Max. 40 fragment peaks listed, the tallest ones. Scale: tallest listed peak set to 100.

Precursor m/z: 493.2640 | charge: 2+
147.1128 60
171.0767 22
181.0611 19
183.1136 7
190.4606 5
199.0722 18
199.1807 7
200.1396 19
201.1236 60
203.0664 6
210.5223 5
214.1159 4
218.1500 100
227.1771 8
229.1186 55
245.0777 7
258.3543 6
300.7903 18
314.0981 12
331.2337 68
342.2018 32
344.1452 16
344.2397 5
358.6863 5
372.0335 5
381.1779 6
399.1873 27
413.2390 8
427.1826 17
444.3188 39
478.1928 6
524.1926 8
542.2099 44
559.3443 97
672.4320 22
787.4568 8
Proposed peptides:
1. [Gln->pyro-Glu]-QSDLDILAK - almost certain, 99%
PTMs: cyclisation to pyroglutamate on the N-terminus | Matched intensity: 90% | Backbone bonds with an ion: 7 of 8 | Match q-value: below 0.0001 | Precursor neutral mass: 984.513 Da | Residues whose order the peaks leave open: Q1-S2
Peaks accounted for:
ion	m/z
y1	147.1128
a2	171.0767
b2-H2O	181.0611
b2	199.0722
internal-IL-CO	199.1807
y2-H2O	200.1396
y2-NH3	201.1236
internal-SD	203.0664
y2	218.1500
internal-IL	227.1771
internal-DL	229.1186
b3	314.0981
y3	331.2337
internal-LDI	342.2018
internal-DLD	344.1452
a4	399.1873
internal-DILA	413.2390
b4	427.1826
y4	444.3188
b5	542.2099
y5	559.3443
y6	672.4320
y7	787.4568

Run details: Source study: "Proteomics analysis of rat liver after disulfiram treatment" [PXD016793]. Material from Rattus norvegicus was analysed. Conditions of this sample: strain: Sprague-Dawley; material: liver; treatment: disulfiram; dose: 100 mg/kg body weight; medium: standard diet; time: 12 weeks. Enzyme used for proteolysis: trypsin. The mass spectrometer used was Q Exactive, with HCD as the fragmentation method.